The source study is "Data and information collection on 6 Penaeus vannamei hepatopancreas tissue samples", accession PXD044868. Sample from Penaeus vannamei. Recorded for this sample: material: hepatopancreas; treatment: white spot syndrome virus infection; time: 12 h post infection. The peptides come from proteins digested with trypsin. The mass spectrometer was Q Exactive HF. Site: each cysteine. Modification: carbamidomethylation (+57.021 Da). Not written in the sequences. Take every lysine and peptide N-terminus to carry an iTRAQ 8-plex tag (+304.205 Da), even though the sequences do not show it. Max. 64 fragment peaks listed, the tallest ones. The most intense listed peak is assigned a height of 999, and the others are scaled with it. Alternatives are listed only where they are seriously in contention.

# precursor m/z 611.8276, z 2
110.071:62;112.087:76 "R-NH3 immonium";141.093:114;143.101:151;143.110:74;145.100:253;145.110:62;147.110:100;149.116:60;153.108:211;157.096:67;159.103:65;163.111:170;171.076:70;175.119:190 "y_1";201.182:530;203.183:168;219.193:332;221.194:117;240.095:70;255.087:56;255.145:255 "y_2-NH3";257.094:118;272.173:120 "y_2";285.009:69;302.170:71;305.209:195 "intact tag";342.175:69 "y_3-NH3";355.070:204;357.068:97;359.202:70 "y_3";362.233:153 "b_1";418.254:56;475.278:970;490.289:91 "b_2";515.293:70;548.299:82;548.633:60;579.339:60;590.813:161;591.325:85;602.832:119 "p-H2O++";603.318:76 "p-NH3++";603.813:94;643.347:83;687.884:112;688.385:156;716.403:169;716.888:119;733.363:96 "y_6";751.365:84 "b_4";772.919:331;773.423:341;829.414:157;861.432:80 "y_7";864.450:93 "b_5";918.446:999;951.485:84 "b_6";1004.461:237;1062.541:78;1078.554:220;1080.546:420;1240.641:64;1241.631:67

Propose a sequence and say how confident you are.
GQTCLSPR
Match confidence: 99%

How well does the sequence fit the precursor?
Computed m/z 611.8294, giving -3.0 ppm error.